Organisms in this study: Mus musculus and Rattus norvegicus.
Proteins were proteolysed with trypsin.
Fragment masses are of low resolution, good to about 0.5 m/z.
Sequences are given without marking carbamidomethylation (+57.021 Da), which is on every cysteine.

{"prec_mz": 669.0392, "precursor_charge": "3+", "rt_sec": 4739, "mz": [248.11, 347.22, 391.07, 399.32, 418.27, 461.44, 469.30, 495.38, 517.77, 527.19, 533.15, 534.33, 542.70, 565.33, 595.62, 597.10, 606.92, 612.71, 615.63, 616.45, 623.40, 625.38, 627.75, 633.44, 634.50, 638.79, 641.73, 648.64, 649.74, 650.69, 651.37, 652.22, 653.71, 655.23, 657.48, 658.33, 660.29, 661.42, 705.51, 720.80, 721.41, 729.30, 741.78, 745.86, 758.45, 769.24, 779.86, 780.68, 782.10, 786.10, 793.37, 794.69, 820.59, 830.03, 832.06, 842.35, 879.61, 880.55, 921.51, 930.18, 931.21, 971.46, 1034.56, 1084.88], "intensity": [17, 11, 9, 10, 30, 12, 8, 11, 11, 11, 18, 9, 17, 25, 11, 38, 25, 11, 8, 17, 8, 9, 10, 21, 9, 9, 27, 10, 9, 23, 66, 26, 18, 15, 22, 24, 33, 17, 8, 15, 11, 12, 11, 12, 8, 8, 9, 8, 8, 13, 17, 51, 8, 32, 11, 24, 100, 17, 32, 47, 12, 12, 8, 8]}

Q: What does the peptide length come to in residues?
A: It contains 17 residues.

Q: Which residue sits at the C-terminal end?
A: Lysine [K].

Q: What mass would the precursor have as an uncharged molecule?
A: 2004.096 Da, where the mass equals 3 times (m/z − 1.00728).

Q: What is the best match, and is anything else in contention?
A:
1. NKPEIFELIQEVFAVTK (near certain, 99%)

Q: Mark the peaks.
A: y2 (248.11); y3 (347.22); y4 (418.27); y8(2+) (461.44); b4 (469.30); y9(2+) (517.77); y5 (565.33); b10(2+) (606.92); y11(2+) (638.79); b12(2+) (720.80); b6 (729.30); y13(2+) (769.24); y7 (793.37); b13(2+) (794.69); b14(2+) (830.03); b15(2+) (879.61); y8 (921.51); b16(2+) (930.18); b8 (971.46); y9 (1034.56)

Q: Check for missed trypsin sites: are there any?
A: No.

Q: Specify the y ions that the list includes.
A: y2, y3, y4, y5, y7, y8, y9, y11 and y13.